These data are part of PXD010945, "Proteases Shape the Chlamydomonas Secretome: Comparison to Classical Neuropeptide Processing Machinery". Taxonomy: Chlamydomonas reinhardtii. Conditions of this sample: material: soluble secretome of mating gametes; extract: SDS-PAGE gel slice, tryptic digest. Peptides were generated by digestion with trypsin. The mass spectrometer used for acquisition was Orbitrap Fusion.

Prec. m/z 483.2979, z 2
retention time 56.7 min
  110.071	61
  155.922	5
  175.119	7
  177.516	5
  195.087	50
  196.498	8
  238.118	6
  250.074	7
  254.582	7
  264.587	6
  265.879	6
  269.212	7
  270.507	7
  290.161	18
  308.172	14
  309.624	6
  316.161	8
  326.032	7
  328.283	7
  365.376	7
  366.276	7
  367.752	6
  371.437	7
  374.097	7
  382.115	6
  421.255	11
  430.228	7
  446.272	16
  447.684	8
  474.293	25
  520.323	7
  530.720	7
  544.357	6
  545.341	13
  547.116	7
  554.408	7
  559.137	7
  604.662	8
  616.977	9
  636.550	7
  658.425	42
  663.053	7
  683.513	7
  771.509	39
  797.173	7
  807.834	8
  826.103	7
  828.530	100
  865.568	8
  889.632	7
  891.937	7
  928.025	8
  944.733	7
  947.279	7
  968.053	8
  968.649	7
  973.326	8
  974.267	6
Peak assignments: 175.119 is y1 +R, 446.272 is y4 +LGT, 545.341 is y5 +V, 658.425 is y6 +I, 771.509 is y7 +I, 828.530 is y8 +G, 195.087 is b2 +HG, 308.172 is b3 +I, 421.255 is b4 +I, 520.323 is b5 +V, 316.161 is y3-NH3, 290.161 is b3-H2O, 474.293 is p-H2O++, 110.071 is immonium H
Putative peptide: HGIIVLGTR (prob. 99%)
Chemical formula: C43H76N14O11; Calculated monoisotopic mass: 964.5818 Da; Intensity explained: 58%; Bond coverage: 6 of 8; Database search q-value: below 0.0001; Organism: Chlamydomonas reinhardtii; Order not shown by the fragments: L6-T8